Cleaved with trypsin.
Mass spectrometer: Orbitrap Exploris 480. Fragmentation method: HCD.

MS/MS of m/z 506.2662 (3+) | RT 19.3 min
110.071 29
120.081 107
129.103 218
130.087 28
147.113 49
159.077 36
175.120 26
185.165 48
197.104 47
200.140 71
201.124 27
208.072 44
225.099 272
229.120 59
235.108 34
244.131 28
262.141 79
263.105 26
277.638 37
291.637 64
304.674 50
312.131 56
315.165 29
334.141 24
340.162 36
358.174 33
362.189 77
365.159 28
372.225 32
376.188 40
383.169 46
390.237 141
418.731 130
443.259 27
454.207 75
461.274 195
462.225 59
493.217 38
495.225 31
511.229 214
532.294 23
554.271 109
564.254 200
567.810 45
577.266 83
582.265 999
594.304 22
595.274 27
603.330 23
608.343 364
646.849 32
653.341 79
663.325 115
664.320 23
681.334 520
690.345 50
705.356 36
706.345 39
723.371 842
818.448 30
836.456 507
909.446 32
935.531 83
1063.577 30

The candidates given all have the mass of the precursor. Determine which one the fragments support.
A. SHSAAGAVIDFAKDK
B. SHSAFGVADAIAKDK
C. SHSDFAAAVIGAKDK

Option: A; peptide: SHSAAGAVIDFAKDK. b and y ion matches: 25 for A, 10 for B and 8 for C.

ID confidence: firm, 99%
Peaks accounted for:
110.071 → H immonium
120.081 → F immonium
129.103 → y(1)-H2O
130.087 → y(1)-NH3
147.113 → y(1)
159.077 → internal-SA
197.104 → a(2)
200.140 → internal-AK
201.124 → internal-ID-CO
225.099 → b(2)
229.120 → internal-ID
235.108 → internal-DF-CO
244.131 → y(2)-H2O
262.141 → y(2)
263.105 → internal-DF
291.637 → b(7)(2+)
304.674 → y(5)(2+)
312.131 → b(3)
315.165 → internal-AKD
334.141 → internal-DFA
362.189 → y(6)(2+)
365.159 → b(4)-H2O
372.225 → y(3)-H2O
376.188 → internal-IDF
383.169 → b(4)
390.237 → y(3)
418.731 → y(7)(2+)
443.259 → y(4)-H2O
454.207 → b(5)
461.274 → y(4)
493.217 → b(6)-H2O
511.229 → b(6)
532.294 → y(10)(2+)
554.271 → a(7)
564.254 → b(7)-H2O
567.810 → y(11)(2+)
582.265 → b(7)
603.330 → y(12)(2+)
608.343 → y(5)
646.849 → y(13)(2+)
653.341 → a(8)
663.325 → b(8)-H2O
681.334 → b(8)
705.356 → y(6)-H2O
706.345 → y(6)-NH3
723.371 → y(6)
818.448 → y(7)-H2O
836.456 → y(7)
909.446 → b(10)
935.531 → y(8)
1063.577 → y(10)